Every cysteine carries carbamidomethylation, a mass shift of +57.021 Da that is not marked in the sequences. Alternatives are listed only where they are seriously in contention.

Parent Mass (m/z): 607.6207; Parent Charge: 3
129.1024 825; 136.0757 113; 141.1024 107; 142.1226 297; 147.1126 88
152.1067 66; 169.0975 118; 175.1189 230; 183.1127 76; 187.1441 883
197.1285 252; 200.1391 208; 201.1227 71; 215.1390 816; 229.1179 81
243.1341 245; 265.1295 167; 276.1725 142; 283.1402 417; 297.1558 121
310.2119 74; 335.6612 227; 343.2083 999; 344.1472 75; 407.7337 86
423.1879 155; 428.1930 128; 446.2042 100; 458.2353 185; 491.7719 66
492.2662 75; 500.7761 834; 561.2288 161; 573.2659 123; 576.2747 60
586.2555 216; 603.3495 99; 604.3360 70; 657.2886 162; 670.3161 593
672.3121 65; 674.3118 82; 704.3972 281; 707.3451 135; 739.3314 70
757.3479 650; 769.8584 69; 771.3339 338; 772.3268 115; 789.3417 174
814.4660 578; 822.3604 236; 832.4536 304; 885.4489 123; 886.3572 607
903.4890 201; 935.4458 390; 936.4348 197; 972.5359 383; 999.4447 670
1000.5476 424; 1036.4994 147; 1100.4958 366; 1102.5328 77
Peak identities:
y_1 +R	175.1189
y_3 +PA	343.2083
y_4 +D	458.2353
y_5 +D	573.2659
y_6 +P	670.3161
y_6^2	335.6612
y_7 +S	757.3479
y_8 +K	885.4489
y_13^2	769.8584
b_3 +N[-17.0265]GK	283.1402
b_4 +Y	446.2042
b_5 +D	561.2288
b_6 +L	674.3118
b_7 +D	789.3417
b_10^2 +FKS	576.2747
y_7-18	739.3314
b_3-18	265.1295
b_4-18	428.1930
b_6-17	657.2886
b_7-18	771.3339
DLD internal	344.1472
immonium Y	136.0757
ID: N[-17.0265]GKYDLDFKSPDDPAR
Est. probability: 75%

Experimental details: Derived from Mus musculus. Proteolysis was carried out with trypsin. MS2 spectra: HCD, acquired on Q Exactive HF.